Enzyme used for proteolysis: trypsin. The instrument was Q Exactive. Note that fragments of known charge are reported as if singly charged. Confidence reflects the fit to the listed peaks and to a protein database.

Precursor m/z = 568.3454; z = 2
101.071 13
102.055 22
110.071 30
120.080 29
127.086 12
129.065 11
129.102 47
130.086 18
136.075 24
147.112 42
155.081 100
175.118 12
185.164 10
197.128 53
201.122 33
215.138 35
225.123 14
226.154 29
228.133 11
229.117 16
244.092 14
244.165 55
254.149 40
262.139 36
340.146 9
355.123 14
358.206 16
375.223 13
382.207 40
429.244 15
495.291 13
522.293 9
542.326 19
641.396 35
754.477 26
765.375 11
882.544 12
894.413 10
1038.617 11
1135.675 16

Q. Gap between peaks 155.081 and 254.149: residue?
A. The two peaks differ by 99.068; this matches valine (V), residue mass 99.068.

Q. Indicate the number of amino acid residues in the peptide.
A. Number of residues: 11.

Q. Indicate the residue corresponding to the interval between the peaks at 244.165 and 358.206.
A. The step is 114.041; asparagine (N) has residue mass 114.043 and matches it.

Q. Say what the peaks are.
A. imm(Q) (101.071) | a2 (127.086) | y1-H2O (129.102) | y1-NH3 (130.086) | y1 (147.112) | b2 (155.081) | a3 (226.154) | int VQ (228.133) | y2 (244.165) | b3 (254.149) | y3 (358.206) | b4 (382.207) | y4 (429.244) | b5 (495.291) | y5 (542.326) | y6 (641.396) | y7 (754.477) | y8 (882.544) | y10 (1038.617) | parent (1135.675)

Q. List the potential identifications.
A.
#1 PGVQIVLANPK, very high

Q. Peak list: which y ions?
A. y1, y2, y3, y4, y5, y6, y7, y8 and y10.

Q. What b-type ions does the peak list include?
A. b2, b3, b4 and b5.